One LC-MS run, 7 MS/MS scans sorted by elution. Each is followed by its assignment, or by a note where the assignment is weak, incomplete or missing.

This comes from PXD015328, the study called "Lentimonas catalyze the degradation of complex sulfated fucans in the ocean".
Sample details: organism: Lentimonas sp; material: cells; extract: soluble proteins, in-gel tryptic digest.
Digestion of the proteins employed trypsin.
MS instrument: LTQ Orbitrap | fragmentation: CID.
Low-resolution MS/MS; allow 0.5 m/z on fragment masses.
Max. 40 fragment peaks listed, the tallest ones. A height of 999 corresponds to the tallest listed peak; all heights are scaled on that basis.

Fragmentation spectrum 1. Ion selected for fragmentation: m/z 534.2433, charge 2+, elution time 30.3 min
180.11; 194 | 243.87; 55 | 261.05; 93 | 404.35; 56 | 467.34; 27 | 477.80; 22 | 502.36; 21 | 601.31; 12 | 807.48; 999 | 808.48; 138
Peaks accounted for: y3 at 467.34; y6 at 807.48; y6^2 at 404.35; y7^2 at 477.80; b2 at 261.05; b5 at 601.31; y6 iso1 at 808.48
Plausible peptides:
- IM[Oxidation]PQDYER - very likely, 90%
Calculated mass: 1066.4753 Da; Bond coverage: 3 of 7; Order taken from the database: P3-D5, Y6-R8

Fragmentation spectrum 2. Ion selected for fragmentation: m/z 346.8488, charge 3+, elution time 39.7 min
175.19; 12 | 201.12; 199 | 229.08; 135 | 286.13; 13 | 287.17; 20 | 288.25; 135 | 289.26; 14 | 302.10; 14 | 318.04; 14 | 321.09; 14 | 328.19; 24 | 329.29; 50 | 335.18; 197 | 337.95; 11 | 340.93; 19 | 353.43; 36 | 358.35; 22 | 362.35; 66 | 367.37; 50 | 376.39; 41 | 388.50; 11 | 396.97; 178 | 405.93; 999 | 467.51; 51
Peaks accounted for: y2 at 288.25; y7^2 at 405.93; b2 at 229.08; b7^2 at 376.39; y7-H2O^2 at 396.97; b7-H2O^2 at 367.37; a2 at 201.12
Plausible peptides:
- DLNHDGVIR - likely, 75%

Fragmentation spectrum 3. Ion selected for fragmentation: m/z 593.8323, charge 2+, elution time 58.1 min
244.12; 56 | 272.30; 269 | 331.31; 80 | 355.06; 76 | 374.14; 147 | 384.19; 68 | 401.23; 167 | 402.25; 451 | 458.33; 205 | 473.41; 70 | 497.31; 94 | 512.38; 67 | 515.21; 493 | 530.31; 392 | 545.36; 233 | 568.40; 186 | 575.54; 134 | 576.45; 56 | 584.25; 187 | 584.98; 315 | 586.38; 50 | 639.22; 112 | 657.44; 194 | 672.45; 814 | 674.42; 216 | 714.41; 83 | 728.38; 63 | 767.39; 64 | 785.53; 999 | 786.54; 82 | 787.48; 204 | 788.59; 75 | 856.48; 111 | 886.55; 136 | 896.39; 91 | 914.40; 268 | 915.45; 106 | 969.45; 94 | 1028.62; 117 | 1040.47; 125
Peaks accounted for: y3 at 331.31; y5 at 473.41; y6 at 530.31; y8 at 672.45; y9 at 785.53; y11 at 1028.62; b5 at 515.21; b6 at 586.38; b7 at 657.44; b8 at 714.41; b10 at 856.48; b11 at 969.45; b12 at 1040.47; y6-H2O at 512.38; b4-H2O at 384.19; b5-H2O at 497.31; b6-H2O at 568.40; b7-H2O at 639.22; b9-H2O at 767.39; a4 at 374.14; b4 or y4 at 402.25; precursor-H2O^2 at 584.98; y9 iso1 at 786.54
Plausible peptides:
- SAGWIAAGAALAK - near certain, 99%
Calculated mass: 1185.6506 Da; Bond coverage: 9 of 12; Order taken from the database: S1-A2, G3-W4

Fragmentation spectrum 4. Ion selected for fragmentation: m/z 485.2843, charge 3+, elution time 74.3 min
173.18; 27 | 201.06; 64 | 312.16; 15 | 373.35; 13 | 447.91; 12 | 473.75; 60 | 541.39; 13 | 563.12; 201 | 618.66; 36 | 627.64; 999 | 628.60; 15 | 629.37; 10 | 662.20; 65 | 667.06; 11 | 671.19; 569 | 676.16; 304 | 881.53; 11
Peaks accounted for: y10^2 at 563.12; y11^2 at 627.64; y12^2 at 671.19; b2 at 201.06; a2 at 173.18
Plausible peptides:
- LSEGRPNVIDLIK - very likely, 90%
Calculated mass: 1452.8300 Da; Bond coverage: 3 of 12; Order taken from the database: G4-K13

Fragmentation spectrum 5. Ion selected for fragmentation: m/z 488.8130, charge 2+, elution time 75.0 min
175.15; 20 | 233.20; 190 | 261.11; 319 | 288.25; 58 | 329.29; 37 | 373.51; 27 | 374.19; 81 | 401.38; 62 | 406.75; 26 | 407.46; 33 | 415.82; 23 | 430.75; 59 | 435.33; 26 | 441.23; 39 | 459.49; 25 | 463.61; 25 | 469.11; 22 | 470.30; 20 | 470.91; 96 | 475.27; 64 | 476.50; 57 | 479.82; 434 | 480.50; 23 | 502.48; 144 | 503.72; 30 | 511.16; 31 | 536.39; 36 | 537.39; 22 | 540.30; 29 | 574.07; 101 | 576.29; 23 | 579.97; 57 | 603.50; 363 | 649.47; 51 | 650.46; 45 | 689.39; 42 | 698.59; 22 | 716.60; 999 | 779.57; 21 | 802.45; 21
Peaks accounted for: y1 at 175.15; y2 at 288.25; y3 at 401.38; y4 at 502.48; y5 at 603.50; y6 at 716.60; b2 at 261.11; b3 at 374.19; b4 at 475.27; b5 at 576.29; b6 at 689.39; b7 at 802.45; y6-H2O at 698.59; a2 at 233.20; precursor-H2O^2 at 479.82
Plausible peptides:
- FLLTTLLR - near certain, 99%
Calculated mass: 975.6117 Da; Bond coverage: 6 of 7; Order taken from the database: F1-L2

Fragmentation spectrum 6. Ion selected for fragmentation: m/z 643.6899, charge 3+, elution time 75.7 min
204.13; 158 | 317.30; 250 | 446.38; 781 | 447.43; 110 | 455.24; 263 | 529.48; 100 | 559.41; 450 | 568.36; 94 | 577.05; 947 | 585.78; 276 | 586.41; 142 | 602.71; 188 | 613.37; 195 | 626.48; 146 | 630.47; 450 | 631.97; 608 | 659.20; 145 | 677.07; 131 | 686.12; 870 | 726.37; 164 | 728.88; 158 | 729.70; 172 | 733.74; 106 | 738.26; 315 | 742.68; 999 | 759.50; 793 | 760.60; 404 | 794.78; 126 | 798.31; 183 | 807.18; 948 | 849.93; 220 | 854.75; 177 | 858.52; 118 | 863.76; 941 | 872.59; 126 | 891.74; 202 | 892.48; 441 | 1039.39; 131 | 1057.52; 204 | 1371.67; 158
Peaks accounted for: y2 at 204.13; y3 at 317.30; y4 at 446.38; y5 at 559.41; y6 at 630.47; y7 at 759.50; y8 at 872.59; y11^2 at 602.71; y12^2 at 659.20; y14^2 at 738.26; y15^2 at 794.78; y16^2 at 858.52; b4 at 455.24; b6 at 613.37; b7 at 726.37; b10 at 1057.52; b10^2 at 529.48; b11^2 at 585.78; b13^2 at 686.12; b14^2 at 742.68; b15^2 at 807.18; b16^2 at 863.76; b11-H2O^2 at 577.05; b13-H2O^2 at 677.07; b14-H2O^2 at 733.74; b16-H2O^2 at 854.75; y4 iso1 at 447.43; y7 iso1 at 760.60
Plausible peptides:
- VNQIGTLTETLEAIELGK - near certain, 99%
Calculated mass: 1928.0466 Da; Bond coverage: 12 of 17; Order taken from the database: V1-N2, G5-T6, T8-T10, G17-K18

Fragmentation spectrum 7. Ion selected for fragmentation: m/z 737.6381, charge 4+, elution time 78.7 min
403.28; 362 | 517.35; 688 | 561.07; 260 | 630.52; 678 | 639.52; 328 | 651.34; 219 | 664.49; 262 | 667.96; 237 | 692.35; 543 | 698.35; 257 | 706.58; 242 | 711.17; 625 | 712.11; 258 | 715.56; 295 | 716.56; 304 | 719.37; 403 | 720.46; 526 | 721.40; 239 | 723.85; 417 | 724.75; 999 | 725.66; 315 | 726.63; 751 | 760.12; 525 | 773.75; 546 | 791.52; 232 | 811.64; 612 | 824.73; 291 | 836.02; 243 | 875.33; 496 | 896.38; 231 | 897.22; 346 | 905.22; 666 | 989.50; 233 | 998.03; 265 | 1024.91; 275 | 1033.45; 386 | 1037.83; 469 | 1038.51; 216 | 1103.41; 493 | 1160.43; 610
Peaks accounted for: y3 at 403.28; y4 at 517.35; y5 at 630.52; y15^2 at 836.02; b12^2 at 639.52; b13^2 at 667.96; b14^2 at 724.75; b15^2 at 760.12; b16^2 at 824.73; b17^2 at 875.33; b21^2 at 1103.41; y12^2 or b14-H2O^2 at 715.56
Plausible peptides:
- SSIQHAGAPWELGLAETNQTLLLNDLR - very likely, 90%
Calculated mass: 2946.5199 Da; Bond coverage: 10 of 26; Order taken from the database: S1-L12, N18-L21, D25-R27